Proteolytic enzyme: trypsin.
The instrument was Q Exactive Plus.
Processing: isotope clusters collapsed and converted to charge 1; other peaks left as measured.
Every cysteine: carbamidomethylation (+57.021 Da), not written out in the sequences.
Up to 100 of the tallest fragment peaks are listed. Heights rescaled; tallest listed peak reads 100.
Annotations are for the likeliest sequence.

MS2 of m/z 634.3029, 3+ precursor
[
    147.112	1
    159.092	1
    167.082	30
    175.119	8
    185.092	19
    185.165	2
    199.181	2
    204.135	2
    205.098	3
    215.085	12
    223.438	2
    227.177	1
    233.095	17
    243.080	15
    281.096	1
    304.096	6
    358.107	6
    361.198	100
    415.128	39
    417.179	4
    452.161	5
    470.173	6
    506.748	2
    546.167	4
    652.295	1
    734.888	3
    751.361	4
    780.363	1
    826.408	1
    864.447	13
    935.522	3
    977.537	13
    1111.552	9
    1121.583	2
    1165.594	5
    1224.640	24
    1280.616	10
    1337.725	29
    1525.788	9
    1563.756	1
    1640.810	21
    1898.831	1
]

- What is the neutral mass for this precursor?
  1899.887 Da, the result of (m/z minus 1.00728) times 3.

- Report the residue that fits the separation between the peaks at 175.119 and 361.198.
  The interval measures 186.079 and matches tryptophan (W), residue mass 186.079.

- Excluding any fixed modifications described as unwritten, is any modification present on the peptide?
  No, there is none to report.

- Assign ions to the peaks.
  175.119  y1
361.198  y2
826.408  y6
506.748  y7++
1111.552  y8
1224.640  y9
1337.725  y10
734.888  y11++
1525.788  y12
1640.810  y13
243.080  b2-H2O
358.107  b3-H2O
415.128  b4-H2O
546.167  b5-H2O
233.095  a2
199.181  internal II-CO
227.177  internal II
304.096  internal MDG
417.179  internal DGMI
159.092  imm(W)

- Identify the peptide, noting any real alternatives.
  1. EMDGMIIVWGHRDWR [near certain]